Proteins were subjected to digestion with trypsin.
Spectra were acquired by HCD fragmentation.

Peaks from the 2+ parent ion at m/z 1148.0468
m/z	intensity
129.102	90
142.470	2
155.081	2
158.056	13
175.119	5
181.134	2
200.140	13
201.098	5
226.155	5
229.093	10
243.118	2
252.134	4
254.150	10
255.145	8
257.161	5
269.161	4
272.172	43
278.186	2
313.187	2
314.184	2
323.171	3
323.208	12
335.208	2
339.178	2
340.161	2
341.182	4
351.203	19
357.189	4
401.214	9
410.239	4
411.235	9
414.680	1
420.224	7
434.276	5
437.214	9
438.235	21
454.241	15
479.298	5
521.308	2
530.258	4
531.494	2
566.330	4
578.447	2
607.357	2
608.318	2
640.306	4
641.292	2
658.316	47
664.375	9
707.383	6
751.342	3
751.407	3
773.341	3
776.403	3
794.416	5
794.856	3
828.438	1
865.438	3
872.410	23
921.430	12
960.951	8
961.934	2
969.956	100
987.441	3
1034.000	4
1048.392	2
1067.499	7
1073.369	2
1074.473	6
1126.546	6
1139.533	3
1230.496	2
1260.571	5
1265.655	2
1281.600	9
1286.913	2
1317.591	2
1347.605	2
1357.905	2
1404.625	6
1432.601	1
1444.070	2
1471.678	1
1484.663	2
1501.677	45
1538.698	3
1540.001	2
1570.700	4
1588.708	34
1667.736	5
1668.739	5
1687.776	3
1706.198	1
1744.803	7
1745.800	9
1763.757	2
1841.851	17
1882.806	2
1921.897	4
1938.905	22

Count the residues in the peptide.
Number of residues: 23.

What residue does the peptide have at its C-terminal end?
Arginine, symbol R.

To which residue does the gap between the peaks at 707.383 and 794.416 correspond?
Difference 87.033, in line with serine (S) (residue mass 87.032).

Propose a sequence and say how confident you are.
(carb)-GGAKPPGVSPGSSVSDVDQEEPR
Certainty: secure
Runners-up: -

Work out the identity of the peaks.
[(155.081, "PG internal"), (158.056, "b2"), (175.119, "y1"), (200.140, "AK internal"), (201.098, "a3"), (226.155, "KP internal"), (229.093, "b3"), (252.134, "PPG internal"), (254.150, "PGV internal"), (255.145, "y2-NH3"), (257.161, "GAK internal"), (272.172, "y2"), (323.208, "KPP internal"), (339.178, "b4-H2O"), (340.161, "b4-NH3"), (341.182, "PGVS internal"), (351.203, "PPGV internal"), (357.189, "b4"), (401.214, "y3"), (437.214, "b5-NH3"), (438.235, "PPGVS internal"), (454.241, "b5"), (530.258, "y4"), (608.318, "b7"), (640.306, "y5-H2O"), (641.292, "y5-NH3"), (658.316, "y5"), (707.383, "b8"), (751.342, "y14²⁺"), (773.341, "y6"), (776.403, "b9-H2O"), (794.416, "b9"), (794.856, "y15²⁺"), (872.410, "y7"), (921.430, "y18²⁺"), (960.951, "y19-H2O²⁺"), (969.956, "y19²⁺"), (987.441, "y8"), (1034.000, "y20²⁺"), (1074.473, "y9"), (1139.533, "precursor-NH3²⁺"), (1260.571, "y11"), (1347.605, "y12"), (1404.625, "y13"), (1484.663, "y14-NH3"), (1501.677, "y14"), (1570.700, "y15-H2O"), (1588.708, "y15"), (1687.776, "y16"), (1744.803, "y17"), (1745.800, "y17 iso1"), (1841.851, "y18"), (1938.905, "y19")]

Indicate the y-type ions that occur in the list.
y1, y2, y3, y4, y5, y6, y7, y8, y9, y11, y12, y13, y14, y15, y16, y17, y18, y19 and y20.